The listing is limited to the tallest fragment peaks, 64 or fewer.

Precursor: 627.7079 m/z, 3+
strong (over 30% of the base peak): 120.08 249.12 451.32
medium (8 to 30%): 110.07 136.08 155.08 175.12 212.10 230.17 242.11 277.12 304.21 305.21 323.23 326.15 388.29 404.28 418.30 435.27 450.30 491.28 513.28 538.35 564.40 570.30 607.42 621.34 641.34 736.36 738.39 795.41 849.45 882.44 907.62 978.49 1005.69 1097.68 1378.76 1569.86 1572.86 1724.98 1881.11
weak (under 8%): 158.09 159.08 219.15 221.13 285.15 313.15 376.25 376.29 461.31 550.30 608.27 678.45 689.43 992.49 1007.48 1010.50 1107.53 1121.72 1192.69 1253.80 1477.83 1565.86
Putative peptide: [TMTpro]-VVWVEEIDK[TMTpro]R - weak, 45%; or [TMTpro]-VVWVEELDK[TMTpro]R - weak, 45%
The I/L forms fit the peaks equally well.
Marked peaks (top candidate):
ion	m/z
y(1)-NH3+	158.09
y(1)+	175.12
y(2)++	304.21
cleaved tag	305.21
a(1)+	376.29
b(1)+	404.28
y(2)+	607.42
b(3)+	689.43
y(7)+	1192.69
y(8)+	1378.76
y(9)+	1477.83
p+	1881.11

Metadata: The biological material was derived from Mus musculus. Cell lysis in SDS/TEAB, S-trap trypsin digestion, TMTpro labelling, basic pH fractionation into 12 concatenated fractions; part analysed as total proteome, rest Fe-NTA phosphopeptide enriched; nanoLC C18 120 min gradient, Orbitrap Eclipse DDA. Digest: trypsin.